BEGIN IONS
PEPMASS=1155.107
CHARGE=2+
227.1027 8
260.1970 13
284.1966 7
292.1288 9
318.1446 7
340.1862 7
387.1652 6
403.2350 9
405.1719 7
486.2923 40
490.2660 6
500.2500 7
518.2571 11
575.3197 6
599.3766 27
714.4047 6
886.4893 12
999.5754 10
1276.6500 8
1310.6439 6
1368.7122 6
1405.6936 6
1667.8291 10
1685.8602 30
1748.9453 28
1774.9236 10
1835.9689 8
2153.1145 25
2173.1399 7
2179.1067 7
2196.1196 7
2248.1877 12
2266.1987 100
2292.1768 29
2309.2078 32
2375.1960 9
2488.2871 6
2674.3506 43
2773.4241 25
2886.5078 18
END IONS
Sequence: [Carbamyl]-LPGYSPETFFKLTADLPELK 40%; or another sequence or form 60%
Measured neutral mass: 2308.199 Da
Ions assigned: 260.20 y2 | 318.14 internal PGY | 340.19 internal LPE | 486.29 y4 | 599.38 y5 | 714.40 y6 | 886.49 y8 | 999.58 y9 | 1310.64 b11 | 1748.95 y15 | 1835.97 y16 | 2153.11 y19 | 2309.21 prec

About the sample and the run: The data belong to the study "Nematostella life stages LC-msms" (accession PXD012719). Source species: Nematostella vectensis. enzyme=trypsin. Mass spectrometer: Q Exactive. Fragment m/z values are singly charged equivalents where a charge could be assigned, and as recorded otherwise.